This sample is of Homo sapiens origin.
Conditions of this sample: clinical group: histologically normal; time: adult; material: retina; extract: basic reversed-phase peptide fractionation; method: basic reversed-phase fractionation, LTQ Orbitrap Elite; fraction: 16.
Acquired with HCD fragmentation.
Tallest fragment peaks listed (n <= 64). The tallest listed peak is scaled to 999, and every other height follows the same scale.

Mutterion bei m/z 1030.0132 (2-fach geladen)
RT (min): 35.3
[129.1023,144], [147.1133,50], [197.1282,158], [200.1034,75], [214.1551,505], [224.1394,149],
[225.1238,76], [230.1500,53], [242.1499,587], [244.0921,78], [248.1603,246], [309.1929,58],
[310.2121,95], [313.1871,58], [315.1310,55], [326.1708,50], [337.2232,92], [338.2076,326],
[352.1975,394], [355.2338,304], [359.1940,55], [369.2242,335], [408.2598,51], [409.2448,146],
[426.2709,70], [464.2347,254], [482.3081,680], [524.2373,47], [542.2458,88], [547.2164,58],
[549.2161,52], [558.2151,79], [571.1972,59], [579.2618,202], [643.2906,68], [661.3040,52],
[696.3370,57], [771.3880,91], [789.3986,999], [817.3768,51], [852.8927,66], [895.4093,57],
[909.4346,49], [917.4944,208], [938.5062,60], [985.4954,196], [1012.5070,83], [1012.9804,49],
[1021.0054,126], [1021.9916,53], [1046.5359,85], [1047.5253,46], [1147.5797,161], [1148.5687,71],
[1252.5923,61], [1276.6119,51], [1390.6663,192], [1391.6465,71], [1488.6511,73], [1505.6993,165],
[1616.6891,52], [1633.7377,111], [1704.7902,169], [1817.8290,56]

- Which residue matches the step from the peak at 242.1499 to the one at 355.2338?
  It works out to 113.0839, which fits leucine or isoleucine (L/I) (residue mass 113.0841).

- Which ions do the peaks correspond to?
  y1 (147.11), y2 (248.16), y4 (464.23), y5 (579.26), y7 (789.40), y8 (917.49), y9 (1046.54), y10 (1147.58), y12 (1390.67), y13 (1505.70), y14^2+ (817.38), y15 (1704.79), y15^2+ (852.89), y16^2+ (909.43), b2 (242.15), b3 (355.23), b4 (426.27), y1-H2O (129.10), y2-H2O (230.15), y3-H2O (359.19), y7-H2O (771.39), b2-H2O (224.14), b2-NH3 (225.12), b3-H2O (337.22), b3-NH3 (338.21), b4-H2O (408.26), b4-NH3 (409.24), b8-NH3 (895.41), a2 (214.16), p-H2O^2+ (1021.01), internal AQ (200.10), internal QD (244.09), internal IAQ (313.19), internal AQD (315.13), internal PID (326.17), internal PIDSE (542.25), internal PIDSET (643.29)

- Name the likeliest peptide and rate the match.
  QLIAQDNETEKPIDSETK [high, 99%]